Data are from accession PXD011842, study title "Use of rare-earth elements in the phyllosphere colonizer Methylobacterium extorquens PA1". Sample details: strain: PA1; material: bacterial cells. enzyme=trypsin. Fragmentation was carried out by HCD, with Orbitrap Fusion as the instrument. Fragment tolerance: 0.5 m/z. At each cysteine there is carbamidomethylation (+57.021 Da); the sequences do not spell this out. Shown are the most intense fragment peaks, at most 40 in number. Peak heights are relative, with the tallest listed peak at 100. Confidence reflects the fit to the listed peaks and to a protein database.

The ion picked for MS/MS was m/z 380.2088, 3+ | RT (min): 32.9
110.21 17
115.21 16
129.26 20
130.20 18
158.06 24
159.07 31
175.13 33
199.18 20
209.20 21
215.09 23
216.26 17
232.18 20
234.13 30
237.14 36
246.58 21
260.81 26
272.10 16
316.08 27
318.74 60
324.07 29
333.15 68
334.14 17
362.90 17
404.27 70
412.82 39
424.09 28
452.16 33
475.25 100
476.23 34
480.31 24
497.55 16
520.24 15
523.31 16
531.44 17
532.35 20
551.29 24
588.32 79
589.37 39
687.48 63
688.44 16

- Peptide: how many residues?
  Its length is 11 residues.

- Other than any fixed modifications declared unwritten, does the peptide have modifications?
  The answer is no.

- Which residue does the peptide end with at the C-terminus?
  Arginine, symbol R.

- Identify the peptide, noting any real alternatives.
  AGWHVIAATGR
How sure: 0.99

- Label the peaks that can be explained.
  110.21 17 imm(H)
115.21 16 ?
129.26 20 ?
130.20 18 ?
158.06 24 y1-17 or b3^2
159.07 31 imm(W)
175.13 33 y1
199.18 20 ?
209.20 21 ?
215.09 23 y2-17
216.26 17 ?
232.18 20 y2
234.13 30 ?
237.14 36 ?
246.58 21 ?
260.81 26 ?
272.10 16 ?
316.08 27 ?
318.74 60 ?
324.07 29 ?
333.15 68 y3
334.14 17 ?
362.90 17 ?
404.27 70 y4
412.82 39 y8^2
424.09 28 ?
452.16 33 b4
475.25 100 y5
476.23 34 y5 13C
480.31 24 ?
497.55 16 ?
520.24 15 ?
523.31 16 ?
531.44 17 ?
532.35 20 ?
551.29 24 b5
588.32 79 y6
589.37 39 y6 13C
687.48 63 y7
688.44 16 y7 13C

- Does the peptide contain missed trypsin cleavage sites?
  It has none.

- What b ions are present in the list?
  b4 and b5.